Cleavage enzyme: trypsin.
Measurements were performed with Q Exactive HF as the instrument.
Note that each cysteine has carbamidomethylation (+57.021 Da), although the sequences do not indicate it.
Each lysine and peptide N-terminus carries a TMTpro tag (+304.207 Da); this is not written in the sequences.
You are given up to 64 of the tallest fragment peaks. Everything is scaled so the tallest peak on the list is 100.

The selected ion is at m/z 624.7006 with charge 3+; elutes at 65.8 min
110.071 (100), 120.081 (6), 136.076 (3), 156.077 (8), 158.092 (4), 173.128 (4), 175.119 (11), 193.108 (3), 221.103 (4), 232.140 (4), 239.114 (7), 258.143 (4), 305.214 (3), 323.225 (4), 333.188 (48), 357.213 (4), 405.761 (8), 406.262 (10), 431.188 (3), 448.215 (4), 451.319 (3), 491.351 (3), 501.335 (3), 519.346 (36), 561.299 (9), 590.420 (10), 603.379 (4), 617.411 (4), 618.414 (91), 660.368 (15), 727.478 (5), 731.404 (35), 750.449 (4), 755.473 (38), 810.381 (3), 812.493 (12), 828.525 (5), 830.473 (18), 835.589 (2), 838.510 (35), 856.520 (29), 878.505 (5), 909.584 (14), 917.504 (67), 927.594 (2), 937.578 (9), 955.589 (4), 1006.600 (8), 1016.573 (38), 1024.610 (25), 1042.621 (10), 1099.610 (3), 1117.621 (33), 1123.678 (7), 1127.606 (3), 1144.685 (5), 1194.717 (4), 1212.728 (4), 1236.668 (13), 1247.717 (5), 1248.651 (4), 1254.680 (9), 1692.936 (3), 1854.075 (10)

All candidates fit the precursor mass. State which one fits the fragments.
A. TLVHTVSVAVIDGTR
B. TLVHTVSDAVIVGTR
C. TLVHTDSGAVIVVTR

TLVHTVSVAVIDGTR, listed as A. Totals of matched b and y ions: 19 for A, 14 for B and 9 for C.

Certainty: 99%
What each peak is: 175.12 is y1; 333.19 is y3; 448.22 is y4; 561.30 is y5; 660.37 is y6; 731.40 is y7; 830.47 is y8; 917.50 is y9; 1016.57 is y10; 1117.62 is y11; 1254.68 is y12; 406.26 is b1; 519.35 is b2; 618.41 is b3; 755.47 is b4; 856.52 is b5; 955.59 is b6; 1042.62 is b7; 1212.73 is b9; 158.09 is y1-NH3; 431.19 is y4-NH3; 1099.61 is y11-H2O; 1236.67 is y12-H2O; 501.34 is b2-H2O; 838.51 is b5-H2O; 937.58 is b6-H2O; 1024.61 is b7-H2O; 1123.68 is b8-H2O; 1194.72 is b9-H2O; 491.35 is a2; 590.42 is a3; 727.48 is a4; 828.53 is a5; 927.59 is a6; 221.10 is internal-HT-H2O; 239.11 is internal-HT; 258.14 is internal-SVA; 357.21 is internal-VSVA; 110.07 is immonium H; 305.21 is intact tag